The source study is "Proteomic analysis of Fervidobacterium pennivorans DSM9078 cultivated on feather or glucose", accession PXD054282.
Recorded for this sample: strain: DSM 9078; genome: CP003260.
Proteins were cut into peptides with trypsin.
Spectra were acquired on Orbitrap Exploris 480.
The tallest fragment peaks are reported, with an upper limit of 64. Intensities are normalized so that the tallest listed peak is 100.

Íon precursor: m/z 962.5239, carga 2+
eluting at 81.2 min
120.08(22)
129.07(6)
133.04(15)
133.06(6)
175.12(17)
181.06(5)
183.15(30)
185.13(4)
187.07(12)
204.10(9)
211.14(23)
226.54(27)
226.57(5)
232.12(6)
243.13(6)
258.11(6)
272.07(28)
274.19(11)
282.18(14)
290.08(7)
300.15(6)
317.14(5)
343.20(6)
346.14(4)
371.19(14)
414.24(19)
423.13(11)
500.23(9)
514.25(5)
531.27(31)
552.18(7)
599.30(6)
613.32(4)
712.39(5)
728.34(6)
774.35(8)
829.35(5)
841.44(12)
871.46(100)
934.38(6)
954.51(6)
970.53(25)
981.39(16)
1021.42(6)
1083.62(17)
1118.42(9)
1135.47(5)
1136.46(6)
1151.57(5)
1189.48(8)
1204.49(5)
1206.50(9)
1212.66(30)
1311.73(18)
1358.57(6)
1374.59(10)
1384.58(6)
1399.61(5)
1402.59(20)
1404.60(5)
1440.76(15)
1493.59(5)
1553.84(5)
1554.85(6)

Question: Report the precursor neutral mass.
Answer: 1923.033 Da, obtained as 2 × (m/z − 1.00728).

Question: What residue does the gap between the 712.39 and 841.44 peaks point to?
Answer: The difference is 129.05, which corresponds to glutamate (E), residue mass 129.04.

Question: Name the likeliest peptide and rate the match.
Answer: {"IAGELEVELVPQGTLAER": "confident, 99%"}

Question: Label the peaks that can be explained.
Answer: 871.46 (y8), 1212.66 (y11), 970.53 (y9), 1311.73 (y12), 1083.62 (y10), 175.12 (y1), 1440.76 (y13), 371.19 (b4), 841.44 (b8), 1554.85 (y14 13C), 343.20 (a4), 258.11 (AGE internal), 954.51 (b9), 300.15 (GEL internal), 712.39 (b7), 1553.84 (y14), 185.13 (b2), 613.32 (b6)

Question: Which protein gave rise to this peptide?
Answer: 3-oxoacid CoA-transferase, A subunit (Ferpe_0536, H9UAY1), residues 87 to 104.

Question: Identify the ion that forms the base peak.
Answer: The peak at m/z 871.46 is the ion y8, which here means the last 8 residues (PQGTLAER), charge 1+.